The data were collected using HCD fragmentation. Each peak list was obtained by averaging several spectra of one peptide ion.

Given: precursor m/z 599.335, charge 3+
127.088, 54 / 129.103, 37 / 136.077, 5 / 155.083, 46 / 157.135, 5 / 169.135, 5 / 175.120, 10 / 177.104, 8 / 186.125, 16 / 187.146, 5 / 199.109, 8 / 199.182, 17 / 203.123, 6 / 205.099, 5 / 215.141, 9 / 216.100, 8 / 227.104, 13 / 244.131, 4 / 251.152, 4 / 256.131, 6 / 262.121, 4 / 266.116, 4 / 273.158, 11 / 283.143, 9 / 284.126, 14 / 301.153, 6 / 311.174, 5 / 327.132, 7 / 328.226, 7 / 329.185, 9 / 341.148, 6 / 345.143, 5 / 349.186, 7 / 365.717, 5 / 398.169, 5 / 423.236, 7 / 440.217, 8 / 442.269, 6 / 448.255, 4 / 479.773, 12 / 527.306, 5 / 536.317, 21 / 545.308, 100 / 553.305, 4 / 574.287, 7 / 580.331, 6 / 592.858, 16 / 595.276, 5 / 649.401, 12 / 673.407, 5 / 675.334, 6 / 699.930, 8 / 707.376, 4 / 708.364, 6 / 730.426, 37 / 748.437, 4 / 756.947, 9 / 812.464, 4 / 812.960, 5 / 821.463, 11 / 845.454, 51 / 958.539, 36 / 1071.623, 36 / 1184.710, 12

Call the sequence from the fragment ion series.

Precursor: m/z 599.335; charge: 3+; neutral mass: 1794.983 Da.

y series from the C-terminal end, starting value H2O + H+ (19.018):
y1 175.120: +156.102 = R
y3 349.186: +174.066 = a gap (could be A + C, or S + S, in either order)
y4 448.255: +99.069 = V
y5 545.308: +97.053 = P
y6 673.407: +128.099 = K
y7 730.426: +57.019 = G
y8 845.454: +115.028 = D
y9 958.539: +113.085 = L/I
y10 1071.623: +113.084 = L/I
y11 1184.710: +113.087 = L/I
What remains between the final y ion and the whole peptide (MH+)? 611.28 = a gap (residues unknown)

b ions: N-terminus first, starting mass one proton (1.007):
b2 155.083: +154.076 = a gap (could be G + P, in either order)
b3 284.126: +129.043 = E
b4 398.169: +114.043 = N

Joining the ladders at b 398.169 and y 1184.710: 214.12 = a gap (could be L/I + T, in either order)

So far the sequence reads [gap 154.076]EN[gap 214.12]LLLDGKPV[gap 174.066]R, with masses in place of the unread parts. L = Leu or Ile.

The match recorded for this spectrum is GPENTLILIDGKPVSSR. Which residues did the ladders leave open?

154.076 Da is GP, whose residues add up to 154.074.
214.12 Da is TL, whose residues add up to 214.132.
174.066 Da is SS, whose residues add up to 174.064.
The peptide's calculated mass is 1794.984 Da.

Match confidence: confident
Peak identities: 127.09 a2, 155.08 b2, 175.12 y1, 186.13 internal GK, 187.15 internal TL-CO, 199.11 internal PE-CO, 215.14 internal TL, 216.10 internal NT, 227.10 internal PE, 256.13 a3, 266.12 b3-H2O, 273.16 y5^2, 284.13 b3, 301.15 internal DGK, 311.17 internal NTL-H2O, 327.13 internal ENT-H2O, 328.23 internal TLI, 329.19 internal NTL, 341.15 internal PEN, 345.14 internal ENT, 349.19 y3, 365.72 y7^2, 398.17 b4, 423.24 y8^2, 442.27 internal NTLI, 448.26 y4, 479.77 y9^2, 536.32 y10^2, 545.31 y5, 580.33 y16^3, 592.86 y11^2, 595.28 b6-NH3, 649.40 y12^2, 673.41 y6, 699.93 y13^2, 707.38 b7-H2O, 708.36 b7-NH3, 730.43 y7, 748.44 y14-NH3^2, 756.95 y14^2, 812.46 y15-H2O^2, 812.96 y15-NH3^2, 821.46 y15^2, 845.45 y8, 958.54 y9, 1071.62 y10, 1184.71 y11